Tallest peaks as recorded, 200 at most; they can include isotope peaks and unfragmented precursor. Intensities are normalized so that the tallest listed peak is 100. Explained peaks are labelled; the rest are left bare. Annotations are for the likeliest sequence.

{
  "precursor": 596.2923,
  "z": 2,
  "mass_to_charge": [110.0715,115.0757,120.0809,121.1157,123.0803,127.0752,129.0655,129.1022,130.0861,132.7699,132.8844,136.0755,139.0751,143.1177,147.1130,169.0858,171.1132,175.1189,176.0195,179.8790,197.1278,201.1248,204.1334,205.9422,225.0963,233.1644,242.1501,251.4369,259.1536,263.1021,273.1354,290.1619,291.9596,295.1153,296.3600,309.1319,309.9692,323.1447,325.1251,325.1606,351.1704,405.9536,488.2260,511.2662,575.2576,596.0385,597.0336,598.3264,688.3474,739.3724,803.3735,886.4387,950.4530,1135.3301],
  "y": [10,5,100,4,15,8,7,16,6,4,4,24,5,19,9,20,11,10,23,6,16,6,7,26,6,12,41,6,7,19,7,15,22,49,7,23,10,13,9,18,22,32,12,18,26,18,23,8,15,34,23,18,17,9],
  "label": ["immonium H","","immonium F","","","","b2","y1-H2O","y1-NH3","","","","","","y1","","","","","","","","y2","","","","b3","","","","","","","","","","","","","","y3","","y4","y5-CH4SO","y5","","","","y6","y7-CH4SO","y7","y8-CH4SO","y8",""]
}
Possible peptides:
* AGLFDISHM(ox)GK	90%
Modified residues: oxidation on M9
Molecular formula: C52H82N14O16S
Calculated mass: 1190.5754 Da
Precursor mass error: -4.5 ppm
Share of listed intensity explained: 42%
Bonds covered: 9 of 10
Taxon: Synechococcus elongatus
Observed mass: 1190.570 Da

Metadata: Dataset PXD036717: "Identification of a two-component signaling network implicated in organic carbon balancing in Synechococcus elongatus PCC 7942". The sample under study is from Synechococcus elongatus PCC 7942 = FACHB-805. Sample conditions: strain: PCC 7942; material: cells; genotype: sucrose export strain (CscB-SPS); extract: streptavidin-enriched biotinylated proteins; comparison: ManS-APEX2 bait versus parent strain without fusion. Proteins were digested with trypsin. The mass spectrometer was Q Exactive. These are deconvoluted peaks, so an ion of higher charge, the precursor included, can appear at its 1+ m/z.